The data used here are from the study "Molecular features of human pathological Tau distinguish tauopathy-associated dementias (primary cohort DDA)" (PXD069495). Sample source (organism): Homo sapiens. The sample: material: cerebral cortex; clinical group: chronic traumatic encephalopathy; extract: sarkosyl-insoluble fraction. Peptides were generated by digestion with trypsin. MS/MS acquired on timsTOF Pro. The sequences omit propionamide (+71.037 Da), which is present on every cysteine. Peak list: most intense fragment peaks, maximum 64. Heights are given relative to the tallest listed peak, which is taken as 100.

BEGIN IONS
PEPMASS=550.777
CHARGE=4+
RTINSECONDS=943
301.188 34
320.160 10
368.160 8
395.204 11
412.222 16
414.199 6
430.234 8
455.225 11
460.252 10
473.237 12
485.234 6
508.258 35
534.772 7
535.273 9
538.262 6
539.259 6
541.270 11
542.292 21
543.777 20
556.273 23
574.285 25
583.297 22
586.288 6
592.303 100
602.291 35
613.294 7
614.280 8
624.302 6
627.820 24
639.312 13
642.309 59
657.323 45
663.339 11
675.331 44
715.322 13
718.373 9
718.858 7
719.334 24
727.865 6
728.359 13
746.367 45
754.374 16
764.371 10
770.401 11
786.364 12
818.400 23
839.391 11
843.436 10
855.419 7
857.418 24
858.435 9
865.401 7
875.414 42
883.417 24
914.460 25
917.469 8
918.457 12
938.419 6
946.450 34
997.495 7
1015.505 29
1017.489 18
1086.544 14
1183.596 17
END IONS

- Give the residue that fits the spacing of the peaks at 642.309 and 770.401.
  The gap comes to 128.092. The residue that fits is lysine (K), residue mass 128.095.

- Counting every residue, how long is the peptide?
  Number of residues: 23.

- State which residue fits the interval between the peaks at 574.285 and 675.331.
  The separation is 101.046, consistent with threonine (T) at residue mass 101.048.

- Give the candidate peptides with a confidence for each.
  - KGEGTTTAEAAPATGSKPDEPGK (secure, 99%)

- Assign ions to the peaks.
  301.19 y3+ | 395.20 y12+++ | 412.22 y4-H2O+ | 414.20 internal PATGS | 430.23 y4+ | 455.23 b5-H2O+ | 473.24 b5+ | 508.26 y10++ | 534.77 y11-H2O++ | 535.27 y11-H2O++ M+1 | 542.29 internal PATGSK | 543.78 y11++ | 556.27 b6-H2O+ | 574.29 b6+ | 583.30 y12-H2O++ | 592.30 y12++ | 624.30 y6-H2O+ | 627.82 y13++ | 642.31 y6+ | 657.32 b7-H2O+ | 663.34 y14++ | 675.33 b7+ | 718.37 a8+ | 718.86 y15-H2O++ | 727.87 y15++ | 728.36 b8-H2O+ | 746.37 b8+ | 754.37 y16-H2O++ | 770.40 y7+ | 855.42 y18-H2O++ | 875.41 b9+ | 914.46 y9+ | 918.46 a10+ | 946.45 b10+ | 997.50 y10-H2O+ | 1015.51 y10+ | 1017.49 b11+ | 1086.54 y11+ | 1183.60 y12+
Probable co-eluting peptide: SPVVSGDTSPR (2+, m/z 551.28): 460.25 y4+ | 719.33 y7+ | 818.40 y8+ | 917.47 y9+